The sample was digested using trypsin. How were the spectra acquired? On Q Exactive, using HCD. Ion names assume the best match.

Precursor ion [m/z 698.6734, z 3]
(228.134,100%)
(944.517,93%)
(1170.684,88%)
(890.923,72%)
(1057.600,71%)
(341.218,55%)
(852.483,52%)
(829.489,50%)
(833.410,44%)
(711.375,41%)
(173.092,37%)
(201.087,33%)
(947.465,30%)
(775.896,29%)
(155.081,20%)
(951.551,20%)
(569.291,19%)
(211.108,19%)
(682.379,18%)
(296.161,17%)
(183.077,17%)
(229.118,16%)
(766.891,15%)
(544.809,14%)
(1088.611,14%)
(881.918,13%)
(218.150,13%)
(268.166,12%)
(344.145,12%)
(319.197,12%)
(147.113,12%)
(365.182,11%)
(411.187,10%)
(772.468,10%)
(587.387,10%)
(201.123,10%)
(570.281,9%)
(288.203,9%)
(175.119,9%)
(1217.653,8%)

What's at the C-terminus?
K = lysine.

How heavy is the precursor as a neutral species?
The calculation (m/z − 1.00728) × 3 returns 2092.998 Da.

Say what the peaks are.
  890.923 y16²⁺
  852.483 y8
  833.410 y15²⁺
  711.375 y13²⁺
  173.092 a2
  201.087 b2
  947.465 y17²⁺
  775.896 y14²⁺
  951.551 y9
  569.291 y5
  682.379 y6
  296.161 b3-H2O
  183.077 b2-H2O
  229.118 int. LD
  766.891 y14-H2O²⁺
  544.809 y10²⁺
  1088.611 y10
  881.918 y16-H2O²⁺
  218.150 y2
  344.145 int. LDD
  319.197 y3
  147.113 y1
  411.187 b4-H2O
  201.123 y2-NH3
  1217.653 y11

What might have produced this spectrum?
EALDDEGFEHVGIISYTAK
Certainty: near certain
Another precursor seems to contribute: VQLLDGGQSLVLR [z=2] - y1 175.119, b2 228.134, y2 288.203, b3 341.218, y5 587.387, y7 772.468, y8 829.489, y9 944.517, y10 1057.600, y11 1170.684